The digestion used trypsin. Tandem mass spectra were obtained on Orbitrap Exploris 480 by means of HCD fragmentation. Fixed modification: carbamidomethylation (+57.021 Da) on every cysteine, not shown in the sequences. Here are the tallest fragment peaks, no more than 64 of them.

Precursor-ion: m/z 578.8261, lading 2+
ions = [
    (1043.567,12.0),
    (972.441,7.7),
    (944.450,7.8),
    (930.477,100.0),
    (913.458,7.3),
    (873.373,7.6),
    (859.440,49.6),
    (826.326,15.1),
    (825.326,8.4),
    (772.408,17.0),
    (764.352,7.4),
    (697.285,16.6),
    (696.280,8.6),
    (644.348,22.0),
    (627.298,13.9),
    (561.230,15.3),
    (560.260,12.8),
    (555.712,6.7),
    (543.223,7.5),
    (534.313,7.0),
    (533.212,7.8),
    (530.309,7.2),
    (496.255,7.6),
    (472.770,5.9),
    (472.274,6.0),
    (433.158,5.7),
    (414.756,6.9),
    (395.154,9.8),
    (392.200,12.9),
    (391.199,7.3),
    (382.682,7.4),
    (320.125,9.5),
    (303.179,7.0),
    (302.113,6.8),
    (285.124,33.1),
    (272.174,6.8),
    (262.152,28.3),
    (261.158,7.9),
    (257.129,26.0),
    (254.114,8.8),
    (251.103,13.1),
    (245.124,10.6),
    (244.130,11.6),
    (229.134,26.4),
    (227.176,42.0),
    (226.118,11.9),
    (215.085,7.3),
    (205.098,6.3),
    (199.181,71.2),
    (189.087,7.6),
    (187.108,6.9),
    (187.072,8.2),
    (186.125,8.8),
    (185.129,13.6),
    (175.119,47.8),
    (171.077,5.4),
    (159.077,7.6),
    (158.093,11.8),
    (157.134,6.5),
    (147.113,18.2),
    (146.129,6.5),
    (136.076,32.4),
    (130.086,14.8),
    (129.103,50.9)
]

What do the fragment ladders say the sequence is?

The neutral mass is 1155.638 Da for the 2+ precursor at m/z 578.8261.

y fragments, read from the C-terminus, starting with one water and one proton (19.018):
y1 175.119: +156.101 = R
y2 303.179: +128.060 = Q
y4 530.309: +227.130 = maybe A + R, or L/I + N, or Q + V; order not shown
y5 644.348: +114.039 = N
y6 772.408: +128.060 = Q
y7 859.440: +87.032 = S
y8 930.477: +71.037 = A
y9 1043.567: +113.090 = L/I
From the final y ion to the whole peptide (MH+): 113.08 = L/I

Sequence with mass gaps: LLASQN(227.130 Da)QR. Each L may be isoleucine.

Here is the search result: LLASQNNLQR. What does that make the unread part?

Gap 227.130 -> NL (227.127)
The peptide's calculated mass is 1155.636 Da.

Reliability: 99%
Fragment assignments:
930.48 y8
199.18 a2
859.44 y7
175.12 y1
227.18 b2
644.35 y5
772.41 y6
1043.57 y9
158.09 y1-NH3
913.46 y8-NH3
530.31 y4
303.18 y2